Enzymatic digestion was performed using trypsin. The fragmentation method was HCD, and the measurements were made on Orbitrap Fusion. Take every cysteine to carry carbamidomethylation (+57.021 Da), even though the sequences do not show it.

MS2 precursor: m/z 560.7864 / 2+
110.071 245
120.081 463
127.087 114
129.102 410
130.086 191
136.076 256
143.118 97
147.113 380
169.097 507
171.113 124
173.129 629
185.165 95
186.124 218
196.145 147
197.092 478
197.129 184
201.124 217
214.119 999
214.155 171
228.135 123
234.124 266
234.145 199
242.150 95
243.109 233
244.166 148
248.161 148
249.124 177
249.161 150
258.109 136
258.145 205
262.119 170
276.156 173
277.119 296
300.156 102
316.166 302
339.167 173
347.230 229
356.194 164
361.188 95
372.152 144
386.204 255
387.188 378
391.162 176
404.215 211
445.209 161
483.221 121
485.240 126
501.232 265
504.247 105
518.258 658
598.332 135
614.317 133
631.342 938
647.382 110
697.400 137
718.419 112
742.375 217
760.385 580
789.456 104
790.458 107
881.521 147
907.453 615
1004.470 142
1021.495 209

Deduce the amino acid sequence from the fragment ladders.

Precursor record: m/z 560.7864 | charge 2+ | neutral mass 1119.558 Da.

Reading the y ions from the C-terminus, with water plus a proton (19.018) as the start:
y1 147.113: +128.095 = K
y2 276.156: +129.043 = E
y3 404.215: +128.059 = Q
y4 518.258: +114.043 = N
y5 631.342: +113.084 = L/I
y6 760.385: +129.043 = E
y7 907.453: +147.068 = F
y8 1021.495: +114.042 = N
What is left from the last y ion to MH+: 99.07 = V

The b ladder begins at 1.007 (a proton) and is read from the N-terminus:
b2 214.119: +213.112 = a gap, perhaps G + R, or N + V
b3 361.188: +147.069 = F

VNFELNQEK matches; calculated mass 1119.556 Da. These steps cannot tell L from I.

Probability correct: 0.99
Annotation: 120.08 is imm(F), 129.10 is y1-H2O, 130.09 is y1-NH3, 147.11 is y1, 186.12 is a2, 197.09 is b2-NH3, 214.12 is b2, 228.14 is internal LN, 234.12 is internal NF-CO, 243.11 is internal NQ, 249.12 is internal FE-CO, 258.11 is internal QE, 258.15 is y2-H2O, 262.12 is internal NF, 276.16 is y2, 277.12 is internal FE, 356.19 is internal LNQ, 361.19 is b3, 372.15 is internal NQE, 386.20 is y3-H2O, 387.19 is y3-NH3, 391.16 is internal NFE, 404.22 is y3, 485.24 is internal ELNQ, 501.23 is y4-NH3, 504.25 is internal NFEL, 518.26 is y4, 614.32 is y5-NH3, 631.34 is y5, 742.38 is y6-H2O, 760.39 is y6, 907.45 is y7, 1004.47 is y8-NH3, 1021.50 is y8